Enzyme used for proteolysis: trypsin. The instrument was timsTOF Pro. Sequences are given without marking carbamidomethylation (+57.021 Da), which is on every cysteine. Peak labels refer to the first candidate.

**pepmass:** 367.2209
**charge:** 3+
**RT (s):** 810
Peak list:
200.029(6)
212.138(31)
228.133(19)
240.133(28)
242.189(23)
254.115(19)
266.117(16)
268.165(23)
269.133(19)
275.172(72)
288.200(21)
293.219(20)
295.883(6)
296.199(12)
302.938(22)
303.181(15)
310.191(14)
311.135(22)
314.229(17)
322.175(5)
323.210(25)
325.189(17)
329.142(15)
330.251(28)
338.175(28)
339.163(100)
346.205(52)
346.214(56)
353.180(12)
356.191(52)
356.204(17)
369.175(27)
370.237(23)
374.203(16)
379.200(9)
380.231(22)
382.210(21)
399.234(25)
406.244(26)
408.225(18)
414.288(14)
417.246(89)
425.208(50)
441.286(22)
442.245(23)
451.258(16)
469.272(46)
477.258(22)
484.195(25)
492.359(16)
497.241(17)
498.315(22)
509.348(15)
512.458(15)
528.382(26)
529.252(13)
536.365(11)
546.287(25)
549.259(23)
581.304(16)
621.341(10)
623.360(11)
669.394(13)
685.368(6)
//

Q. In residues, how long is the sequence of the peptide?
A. Residue count: 11.

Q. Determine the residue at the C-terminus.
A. Lysine [K].

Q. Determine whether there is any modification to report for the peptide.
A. None.

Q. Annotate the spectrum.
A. [(275.17, "y3+"), (346.21, "y4+"), (417.25, "y5+"), (546.29, "y6+"), (242.19, "b2+"), (441.29, "b4+"), (529.25, "y6-NH3+"), (296.20, "b3-NH3+"), (212.14, "b4-H2O++"), (536.37, "b5-H2O+")]

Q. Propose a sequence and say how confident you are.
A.
1. IKAQLEAAGAK - 99%

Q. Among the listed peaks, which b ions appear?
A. b2 and b4.

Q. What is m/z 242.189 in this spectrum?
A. m/z 242.189 is assigned as b2+, that is, the first 2 residues (IK), charge 1+.